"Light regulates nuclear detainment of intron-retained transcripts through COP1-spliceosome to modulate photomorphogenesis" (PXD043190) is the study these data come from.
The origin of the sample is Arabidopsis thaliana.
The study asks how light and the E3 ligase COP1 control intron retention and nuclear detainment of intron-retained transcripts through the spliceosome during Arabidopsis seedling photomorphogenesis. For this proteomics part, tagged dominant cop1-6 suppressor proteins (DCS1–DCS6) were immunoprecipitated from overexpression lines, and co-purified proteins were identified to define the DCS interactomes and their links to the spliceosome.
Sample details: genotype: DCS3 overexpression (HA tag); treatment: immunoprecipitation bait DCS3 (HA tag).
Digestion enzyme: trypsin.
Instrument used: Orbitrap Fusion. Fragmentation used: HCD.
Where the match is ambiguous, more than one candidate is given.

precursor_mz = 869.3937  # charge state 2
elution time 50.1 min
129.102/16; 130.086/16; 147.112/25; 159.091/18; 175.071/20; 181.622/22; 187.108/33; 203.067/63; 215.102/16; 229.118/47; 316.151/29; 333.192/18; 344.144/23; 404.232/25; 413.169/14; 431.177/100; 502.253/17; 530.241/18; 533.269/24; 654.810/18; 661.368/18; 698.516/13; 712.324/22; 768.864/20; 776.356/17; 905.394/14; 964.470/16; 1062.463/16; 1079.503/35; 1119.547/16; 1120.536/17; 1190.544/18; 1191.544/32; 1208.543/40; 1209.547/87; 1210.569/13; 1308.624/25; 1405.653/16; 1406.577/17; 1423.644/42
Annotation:
147.112 y1 +K
333.192 y2 +W
404.232 y3 +A
533.269 y4 +E
661.368 y5 +K
964.470 y8 +DTS
1079.503 y9 +D
1208.543 y10 +E
203.067 b2 +SD
316.151 b3 +I
431.177 b4 +D
530.241 b5 +V
129.102 y1-18
130.086 y1-17
1062.463 y9-17
1190.544 y10-18
413.169 b4-18
175.071 a2
502.253 a5
187.108 DV-28 internal
215.102 DV internal
229.118 DI internal
344.144 DID internal
159.091 immonium W
Hits:
- SDIDVEDDTSKEAWK - 0.99
Cleavages seen: 11 of 14 | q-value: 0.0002 | Observed mass: 1736.773 Da | Order taken from the database: S1-D2, D8-S10